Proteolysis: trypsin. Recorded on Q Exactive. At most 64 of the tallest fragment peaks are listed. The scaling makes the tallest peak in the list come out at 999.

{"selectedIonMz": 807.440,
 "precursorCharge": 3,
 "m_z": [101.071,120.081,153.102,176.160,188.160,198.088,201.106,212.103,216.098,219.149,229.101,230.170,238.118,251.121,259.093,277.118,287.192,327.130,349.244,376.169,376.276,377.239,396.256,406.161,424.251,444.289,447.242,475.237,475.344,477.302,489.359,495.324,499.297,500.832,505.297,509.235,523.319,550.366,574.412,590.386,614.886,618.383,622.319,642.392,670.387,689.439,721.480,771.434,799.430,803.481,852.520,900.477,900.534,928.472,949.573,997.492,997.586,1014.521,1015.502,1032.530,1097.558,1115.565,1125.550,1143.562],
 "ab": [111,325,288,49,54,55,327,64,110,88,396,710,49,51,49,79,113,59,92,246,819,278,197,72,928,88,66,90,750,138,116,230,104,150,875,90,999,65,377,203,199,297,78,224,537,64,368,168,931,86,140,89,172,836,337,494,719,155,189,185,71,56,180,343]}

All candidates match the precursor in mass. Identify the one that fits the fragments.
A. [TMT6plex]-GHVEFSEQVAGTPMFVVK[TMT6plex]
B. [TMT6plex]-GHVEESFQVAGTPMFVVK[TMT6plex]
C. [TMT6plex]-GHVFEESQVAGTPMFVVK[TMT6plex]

[TMT6plex]-GHVFEESQVAGTPMFVVK[TMT6plex], candidate C. Ion matches (b and y): 12 for A, 11 for B and 14 for C.

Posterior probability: 99%
Fragment annotation: 376.276 is y_1, 475.344 is y_2, 574.412 is y_3, 721.480 is y_4, 852.520 is y_5, 949.573 is y_6, 287.192 is b_1, 424.251 is b_2, 523.319 is b_3, 670.387 is b_4, 799.430 is b_5, 928.472 is b_6, 1015.502 is b_7, 1143.562 is b_8, 997.492 is b_7-H2O, 1125.550 is b_8-H2O, 396.256 is a_2, 495.324 is a_3, 642.392 is a_4, 771.434 is a_5, 900.477 is a_6, 1115.565 is a_8, 198.088 is int SQ-H2O, 201.106 is int PM-CO, 216.098 is int SQ, 229.101 is int PM, 259.093 is int EE, 277.118 is int FE, 376.169 is int PMF, 406.161 is int FEE, 475.237 is int PMFV, 101.071 is imm. Q, 120.081 is imm. F, 230.170 is intact tag